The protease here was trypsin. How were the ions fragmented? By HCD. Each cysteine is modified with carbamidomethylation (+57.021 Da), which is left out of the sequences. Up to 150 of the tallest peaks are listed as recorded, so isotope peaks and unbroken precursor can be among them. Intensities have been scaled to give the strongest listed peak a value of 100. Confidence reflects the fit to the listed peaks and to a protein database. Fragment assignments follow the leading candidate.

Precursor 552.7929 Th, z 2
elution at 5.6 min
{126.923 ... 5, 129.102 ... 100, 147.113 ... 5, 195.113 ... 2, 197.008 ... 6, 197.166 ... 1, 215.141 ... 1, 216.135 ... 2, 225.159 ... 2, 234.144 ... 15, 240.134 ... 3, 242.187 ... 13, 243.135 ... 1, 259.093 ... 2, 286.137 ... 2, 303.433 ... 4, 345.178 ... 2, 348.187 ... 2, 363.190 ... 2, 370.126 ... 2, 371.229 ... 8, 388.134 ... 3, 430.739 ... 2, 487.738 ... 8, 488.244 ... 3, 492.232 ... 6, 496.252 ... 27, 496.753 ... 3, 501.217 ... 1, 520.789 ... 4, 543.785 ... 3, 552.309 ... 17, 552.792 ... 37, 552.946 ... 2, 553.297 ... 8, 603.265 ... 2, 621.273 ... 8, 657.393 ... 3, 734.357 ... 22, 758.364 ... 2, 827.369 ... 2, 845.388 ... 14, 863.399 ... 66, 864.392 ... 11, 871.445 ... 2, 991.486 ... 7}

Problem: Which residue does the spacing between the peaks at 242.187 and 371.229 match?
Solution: That is a gap of 129.042, so it matches glutamate (E) (residue mass 129.043).

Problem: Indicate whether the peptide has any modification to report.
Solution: No modification to report.

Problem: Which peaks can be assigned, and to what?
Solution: y(1) +K = 147.113, y(2) +S = 234.144, y(3) +E = 363.190, y(4) +E = 492.232, y(5) +E = 621.273, y(6) +L = 734.357, y(7) +E = 863.399, y(8) +K = 991.486, y(8)(2+) = 496.252, b(2) +LK = 242.187, b(3) +E = 371.229, b(7) = 871.445, y(1)-H2O = 129.102, y(2)-H2O = 216.135, y(3)-H2O = 345.178, y(5)-H2O = 603.265, y(7)-H2O = 845.388, y(8)-NH3(2+) = 487.738, b(2)-NH3 = 225.159, precursor-H2O(2+) = 543.785, precursor(2+) = 552.792, internal EL-CO = 215.141, internal EL = 243.135, internal EE = 259.093, internal EEE-H2O = 370.126, internal EEE = 388.134, internal ELEE = 501.217, y(8)-NH3(2+)+i = 488.244, y(8)(2+)+i = 496.753, precursor(2+)+i = 553.297

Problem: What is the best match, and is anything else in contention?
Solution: LKELEEESK
Probability correct: 0.99

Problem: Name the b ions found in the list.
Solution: b2, b3 and b7.

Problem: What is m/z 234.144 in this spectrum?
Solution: The peak at m/z 234.144 is assigned to y(2), which represents the last 2 residues (SK), charge 1+.

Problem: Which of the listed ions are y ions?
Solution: y1, y2, y3, y4, y5, y6, y7 and y8.